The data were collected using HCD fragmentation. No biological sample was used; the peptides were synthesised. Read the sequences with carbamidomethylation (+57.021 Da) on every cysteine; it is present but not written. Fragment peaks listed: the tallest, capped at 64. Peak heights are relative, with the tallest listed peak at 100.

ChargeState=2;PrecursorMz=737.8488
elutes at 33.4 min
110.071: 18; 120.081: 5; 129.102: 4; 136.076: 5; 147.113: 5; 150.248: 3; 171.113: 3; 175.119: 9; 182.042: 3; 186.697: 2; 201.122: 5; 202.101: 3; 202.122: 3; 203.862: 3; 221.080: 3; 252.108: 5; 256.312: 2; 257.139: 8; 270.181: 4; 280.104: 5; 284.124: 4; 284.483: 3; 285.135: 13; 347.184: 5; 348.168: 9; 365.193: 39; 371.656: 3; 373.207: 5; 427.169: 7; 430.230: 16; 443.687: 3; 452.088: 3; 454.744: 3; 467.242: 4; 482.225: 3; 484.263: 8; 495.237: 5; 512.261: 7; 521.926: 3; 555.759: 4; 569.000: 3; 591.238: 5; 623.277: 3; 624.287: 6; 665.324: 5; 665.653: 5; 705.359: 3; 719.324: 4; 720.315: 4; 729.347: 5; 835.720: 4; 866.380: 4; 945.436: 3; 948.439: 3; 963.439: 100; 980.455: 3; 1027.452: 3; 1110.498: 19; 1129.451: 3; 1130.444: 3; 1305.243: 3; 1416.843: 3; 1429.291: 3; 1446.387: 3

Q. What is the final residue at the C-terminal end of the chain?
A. Arginine, written R.

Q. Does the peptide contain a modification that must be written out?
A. None.

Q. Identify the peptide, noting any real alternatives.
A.
1. INHFPGMTEICR [99%]

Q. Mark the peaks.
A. 175.119 = y1+, 866.380 = y7+, 963.439 = y8+, 482.225 = y8++, 1110.498 = y9+, 555.759 = y9++, 624.287 = y10++, 365.193 = b3+, 512.261 = b4+, 1027.452 = b9+, 945.436 = y8-H2O+, 347.184 = b3-H2O+, 348.168 = b3-NH3+, 495.237 = b4-NH3+, 484.263 = a4+, 729.347 = parent-NH3++, 252.108 = internal NH, 257.139 = internal HF-CO, 285.135 = internal HF, 110.071 = H immonium, 120.081 = F immonium

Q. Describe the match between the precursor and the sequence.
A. By calculation the m/z is 737.8501, which means an error of -1.8 ppm.